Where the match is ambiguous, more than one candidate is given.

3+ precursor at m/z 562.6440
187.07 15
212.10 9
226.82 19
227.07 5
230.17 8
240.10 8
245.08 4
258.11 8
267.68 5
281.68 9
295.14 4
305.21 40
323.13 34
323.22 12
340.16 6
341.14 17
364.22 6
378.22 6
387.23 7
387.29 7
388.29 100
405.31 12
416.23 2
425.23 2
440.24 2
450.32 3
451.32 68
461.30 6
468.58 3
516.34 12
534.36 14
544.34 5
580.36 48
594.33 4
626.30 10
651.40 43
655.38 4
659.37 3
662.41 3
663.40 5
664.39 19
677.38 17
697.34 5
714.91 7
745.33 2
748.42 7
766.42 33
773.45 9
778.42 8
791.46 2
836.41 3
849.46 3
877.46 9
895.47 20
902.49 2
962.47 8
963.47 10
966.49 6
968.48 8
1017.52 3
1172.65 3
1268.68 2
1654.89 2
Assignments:
451.32 y1
580.36 y2
651.40 y3
766.42 y4
895.47 y5
664.39 y6^2
714.91 y7^2
187.07 b2
258.11 b3
791.46 b5
281.68 y2-H2O^2
748.42 y4-H2O
877.46 y5-H2O
655.38 y6-H2O^2
240.10 b3-H2O
341.14 b4-H2O
773.45 b5-H2O
387.23 b5-H2O^2
902.49 b6-H2O
1017.52 b7-H2O
227.07 ED-H2O internal
245.08 ED internal
516.34 TK[+304.2071]-H2O internal
534.36 TK[+304.2071] internal
659.37 K[+304.2071]ED-H2O internal
662.41 GATK[+304.2071] internal
663.40 TK[+304.2071]E internal
677.38 K[+304.2071]ED internal
778.42 TK[+304.2071]ED internal
305.21 whole tag
Peptide matches:
1) EGATK[+304.2071]EDAEK[+304.2071], 99%
Mods: a TMTpro tag on K5 and a TMTpro tag on K10
Molecular formula: C59[13C]14H122N14[15N]4O26
Theoretical neutral mass: 1684.9129 Da
Share of listed intensity explained: 59%
Species: Bdellovibrio bacteriovorus
Neutral mass: 1684.910 Da

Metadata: Protein cleavage by trypsin. The mass spectrometer was Orbitrap Fusion Lumos.